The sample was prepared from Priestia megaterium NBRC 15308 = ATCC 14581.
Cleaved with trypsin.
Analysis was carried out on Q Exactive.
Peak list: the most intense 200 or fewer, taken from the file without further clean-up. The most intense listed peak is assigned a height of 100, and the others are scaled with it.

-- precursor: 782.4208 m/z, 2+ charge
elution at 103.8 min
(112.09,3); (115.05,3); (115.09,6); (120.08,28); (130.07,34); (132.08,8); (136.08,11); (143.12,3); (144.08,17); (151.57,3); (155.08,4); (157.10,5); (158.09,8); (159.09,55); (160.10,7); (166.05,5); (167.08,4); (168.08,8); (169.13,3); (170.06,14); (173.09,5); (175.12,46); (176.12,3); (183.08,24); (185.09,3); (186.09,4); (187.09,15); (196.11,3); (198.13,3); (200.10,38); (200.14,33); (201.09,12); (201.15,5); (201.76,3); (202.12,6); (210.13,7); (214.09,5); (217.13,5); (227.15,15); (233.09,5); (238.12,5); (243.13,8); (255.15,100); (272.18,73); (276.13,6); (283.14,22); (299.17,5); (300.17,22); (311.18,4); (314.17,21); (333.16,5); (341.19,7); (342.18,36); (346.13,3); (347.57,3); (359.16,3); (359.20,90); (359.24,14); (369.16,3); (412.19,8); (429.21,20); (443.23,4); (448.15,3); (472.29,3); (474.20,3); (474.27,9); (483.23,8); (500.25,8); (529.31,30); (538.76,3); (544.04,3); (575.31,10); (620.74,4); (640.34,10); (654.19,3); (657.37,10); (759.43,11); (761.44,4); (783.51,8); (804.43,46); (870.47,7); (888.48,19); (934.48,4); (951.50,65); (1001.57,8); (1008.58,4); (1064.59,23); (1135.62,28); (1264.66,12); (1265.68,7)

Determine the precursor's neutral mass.
Evaluating 2 × (m/z − 1.00728) gives 1562.827 Da.

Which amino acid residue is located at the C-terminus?
Residue: arginine (R).

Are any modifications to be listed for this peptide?
No reportable modification.

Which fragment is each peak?
175.12 -> y1 +R, 359.20 -> y3 +PS, 472.29 -> y4 +I, 529.31 -> y5 +G, 657.37 -> y6 +Q, 804.43 -> y7 +F, 951.50 -> y8 +F, 1064.59 -> y9 +L, 1135.62 -> y10 +A, 1264.66 -> y11 +E, 300.17 -> b2 +WL, 429.21 -> b3 +E, 500.25 -> b4 +A, 158.09 -> y1-NH3, 341.19 -> y3-H2O, 342.18 -> y3-NH3, 640.34 -> y6-NH3, 934.48 -> y8-NH3, 272.18 -> a2, 157.10 -> internal-PS-CO, 167.08 -> internal-PS-H2O, 173.09 -> internal-EA-CO, 183.08 -> internal-EA-H2O, 185.09 -> internal-PS, 186.09 -> internal-QG, 201.09 -> internal-EA, 243.13 -> internal-LE, 276.13 -> internal-FQ, 299.17 -> internal-QGI, 314.17 -> internal-LEA, 333.16 -> internal-FQG, 112.09 -> imm(R-NH3), 120.08 -> imm(F), 159.09 -> imm(W), 160.10 -> imm(W) 13C, 176.12 -> y1 13C

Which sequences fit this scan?
WLEALFFQGIPSR
Probability: 99%
Next best: none in contention
Probable co-eluting peptide: AQMTMIQAITDALR (2+, m/z 781.91): 200.10 -> b2, 359.24 -> y3, 474.27 -> y4, 575.31 -> y5, 759.43 -> y7